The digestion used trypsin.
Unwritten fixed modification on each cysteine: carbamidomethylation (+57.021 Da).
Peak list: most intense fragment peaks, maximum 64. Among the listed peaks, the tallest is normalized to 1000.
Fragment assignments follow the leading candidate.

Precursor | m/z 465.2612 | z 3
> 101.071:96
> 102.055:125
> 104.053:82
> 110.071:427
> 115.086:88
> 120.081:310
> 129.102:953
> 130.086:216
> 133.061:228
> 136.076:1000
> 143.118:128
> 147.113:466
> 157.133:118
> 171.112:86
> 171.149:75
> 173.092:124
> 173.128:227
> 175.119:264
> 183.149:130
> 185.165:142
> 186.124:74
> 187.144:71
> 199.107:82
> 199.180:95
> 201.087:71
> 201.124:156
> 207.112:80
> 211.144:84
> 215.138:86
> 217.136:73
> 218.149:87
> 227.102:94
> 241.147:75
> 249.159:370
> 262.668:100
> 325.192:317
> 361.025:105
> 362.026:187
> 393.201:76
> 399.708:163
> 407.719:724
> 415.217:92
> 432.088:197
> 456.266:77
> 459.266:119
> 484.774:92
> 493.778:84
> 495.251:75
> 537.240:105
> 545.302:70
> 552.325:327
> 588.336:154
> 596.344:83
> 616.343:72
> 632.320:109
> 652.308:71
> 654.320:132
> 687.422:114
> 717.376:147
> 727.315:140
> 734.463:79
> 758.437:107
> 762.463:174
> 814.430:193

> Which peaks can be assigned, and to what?
133.061 y1 +N, 495.251 y4 +SFK, 632.320 y5 +H, 241.147 b5++, 552.325 b6 +A, 325.192 b7++ +P, 762.463 b8 +I, 493.778 b10++ +HS, 484.774 b10-H2O++, 734.463 a8, 110.071 immonium H, 120.081 immonium F

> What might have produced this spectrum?
GGRIPAPIHSFKN, high

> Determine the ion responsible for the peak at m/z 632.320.
mz=632.320; ion=y5; description=the last 5 residues (HSFKN), charge 1+

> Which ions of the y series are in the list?
y1, y4 and y5.